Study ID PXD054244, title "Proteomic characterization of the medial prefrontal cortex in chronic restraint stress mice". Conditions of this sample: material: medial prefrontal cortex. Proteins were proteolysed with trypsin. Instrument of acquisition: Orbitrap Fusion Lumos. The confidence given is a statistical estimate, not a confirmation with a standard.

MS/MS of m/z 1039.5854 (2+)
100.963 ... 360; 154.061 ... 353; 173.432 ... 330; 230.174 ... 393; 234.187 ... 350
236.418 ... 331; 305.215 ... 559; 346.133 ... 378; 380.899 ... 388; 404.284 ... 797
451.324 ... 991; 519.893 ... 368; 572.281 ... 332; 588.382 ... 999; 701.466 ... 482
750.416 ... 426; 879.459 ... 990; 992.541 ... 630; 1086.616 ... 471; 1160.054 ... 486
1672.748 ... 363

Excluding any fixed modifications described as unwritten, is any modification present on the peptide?
Yes, a TMTpro tag on the N-terminus and a TMTpro tag on K12.

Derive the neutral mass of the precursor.
2077.156 Da [(m/z − 1.00728) × 2].

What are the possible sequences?
* [TMTpro]-VMSQEIQEQLHK[TMTpro] (prob. 99%)

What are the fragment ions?
588.382  y2
451.324  y1
879.459  b5
404.284  b1
992.541  b6
305.215  whole tag
701.466  y3
1086.616  y6
750.416  b4

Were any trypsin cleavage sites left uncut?
Missed sites: 0.

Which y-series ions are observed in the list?
y1, y2, y3 and y6.

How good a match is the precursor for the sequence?
Theoretical m/z 1039.5816; mass error +3.6 ppm.

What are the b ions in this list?
b1, b4, b5 and b6.